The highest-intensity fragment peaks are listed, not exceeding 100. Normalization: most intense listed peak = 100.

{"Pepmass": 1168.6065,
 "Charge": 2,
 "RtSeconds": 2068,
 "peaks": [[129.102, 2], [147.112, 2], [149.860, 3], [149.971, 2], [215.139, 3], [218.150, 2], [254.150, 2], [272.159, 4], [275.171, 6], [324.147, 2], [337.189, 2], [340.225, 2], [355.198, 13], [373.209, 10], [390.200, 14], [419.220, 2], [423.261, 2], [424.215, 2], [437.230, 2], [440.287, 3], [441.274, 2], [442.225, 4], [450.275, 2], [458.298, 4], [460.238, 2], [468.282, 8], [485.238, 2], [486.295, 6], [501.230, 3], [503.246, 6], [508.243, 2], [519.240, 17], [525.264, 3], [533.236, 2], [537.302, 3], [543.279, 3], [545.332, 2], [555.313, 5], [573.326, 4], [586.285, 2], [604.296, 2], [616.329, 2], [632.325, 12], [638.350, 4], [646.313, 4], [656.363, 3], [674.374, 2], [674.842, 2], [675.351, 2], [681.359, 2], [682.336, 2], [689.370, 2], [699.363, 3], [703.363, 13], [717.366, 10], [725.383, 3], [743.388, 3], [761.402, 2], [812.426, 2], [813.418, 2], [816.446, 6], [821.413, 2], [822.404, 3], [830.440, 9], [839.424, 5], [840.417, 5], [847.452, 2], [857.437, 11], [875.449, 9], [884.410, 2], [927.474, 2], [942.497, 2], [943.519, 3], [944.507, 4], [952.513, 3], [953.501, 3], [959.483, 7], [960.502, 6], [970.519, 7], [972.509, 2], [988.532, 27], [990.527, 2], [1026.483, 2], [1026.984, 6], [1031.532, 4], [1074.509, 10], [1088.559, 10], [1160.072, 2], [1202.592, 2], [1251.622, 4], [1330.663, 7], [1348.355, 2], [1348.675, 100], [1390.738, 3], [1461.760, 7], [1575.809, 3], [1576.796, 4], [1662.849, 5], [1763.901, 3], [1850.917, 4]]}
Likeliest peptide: TGITLSTSNIPYGSQLAIEN[Deamidated]GAK
Reliability: 0.99
Modifications: deamidation on N20; Elemental formula: C101H166N26O37; Precursor error: +3.3 ppm; Cleavages seen: 20 of 22; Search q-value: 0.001; Protein: DNA-directed RNA polymerase subunit beta' (rpoC, F0RA29); Residues the ladder does not order: T1-I3
Peak assignments: 129.102 = y(1)-H2O, 147.112 = y(1), 215.139 = internal IT, 218.150 = y(2), 254.150 = b(3)-H2O, 272.159 = b(3), 275.171 = y(3), 355.198 = b(4)-H2O, 373.209 = b(4), 390.200 = y(4), 458.298 = a(5), 468.282 = b(5)-H2O, 486.295 = b(5), 501.230 = y(5)-H2O, 519.240 = y(5), 533.236 = internal PYGSQ, 545.332 = a(6), 555.313 = b(6)-H2O, 573.326 = b(6), 632.325 = y(6), 656.363 = b(7)-H2O, 674.374 = b(7), 674.842 = y(13)++, 703.363 = y(7), 743.388 = b(8)-H2O, 761.402 = b(8), 816.446 = y(8), 847.452 = a(9), 857.437 = b(9)-H2O, 875.449 = b(9), 927.474 = y(9)-NH3, 944.507 = y(9), 970.519 = b(10)-H2O, 988.532 = b(10), 1031.532 = y(10), 1088.559 = y(11), 1251.622 = y(12), 1330.663 = y(13)-H2O, 1348.675 = y(13), 1461.760 = y(14), 1575.809 = y(15), 1662.849 = y(16), 1850.917 = y(18)

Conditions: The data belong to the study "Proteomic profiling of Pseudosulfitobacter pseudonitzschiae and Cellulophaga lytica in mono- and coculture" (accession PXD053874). Organisms in this study: Cellulophaga lytica and Pseudosulfitobacter pseudonitzschiae. Conditions of this sample: material: cells from agar colonies; medium: RMAR agar (1.2% agar). enzyme=trypsin. MS/MS on Orbitrap Exploris 480, fragmentation by HCD.